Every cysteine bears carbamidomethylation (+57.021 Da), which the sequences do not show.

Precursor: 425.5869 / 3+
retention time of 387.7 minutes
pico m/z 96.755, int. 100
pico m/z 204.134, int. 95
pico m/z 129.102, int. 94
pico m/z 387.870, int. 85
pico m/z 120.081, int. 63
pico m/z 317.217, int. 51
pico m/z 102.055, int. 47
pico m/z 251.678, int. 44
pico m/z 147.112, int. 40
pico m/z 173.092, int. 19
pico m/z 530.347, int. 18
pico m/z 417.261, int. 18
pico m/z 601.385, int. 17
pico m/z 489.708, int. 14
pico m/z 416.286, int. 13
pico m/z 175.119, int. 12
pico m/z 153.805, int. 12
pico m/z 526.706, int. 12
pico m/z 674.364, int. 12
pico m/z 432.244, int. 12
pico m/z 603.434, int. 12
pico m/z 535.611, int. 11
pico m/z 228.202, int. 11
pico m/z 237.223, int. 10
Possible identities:
#1 FRLIAEEVLGK: 0.99
Calculated monoisotopic mass: 1273.7394 Da | Intensity explained: 57% | Backbone bonds with an ion: 7 of 10 | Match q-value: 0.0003 | Neutral mass: 1273.739 Da | Order not shown by the fragments: F1-L3
Peak assignments:
102.055 immonium E
120.081 immonium F
129.102 y1-H2O+
147.112 y1+
204.134 y2+
317.217 y3+
416.286 y4+
417.261 b3+
530.347 b4+
601.385 b5+
674.364 y6+

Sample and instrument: The sample was taken from Trichoplax sp. H2. The sample: material: whole animals. Proteins were proteolysed with trypsin. The measurements used Q Exactive as the mass spectrometer and HCD for fragmentation.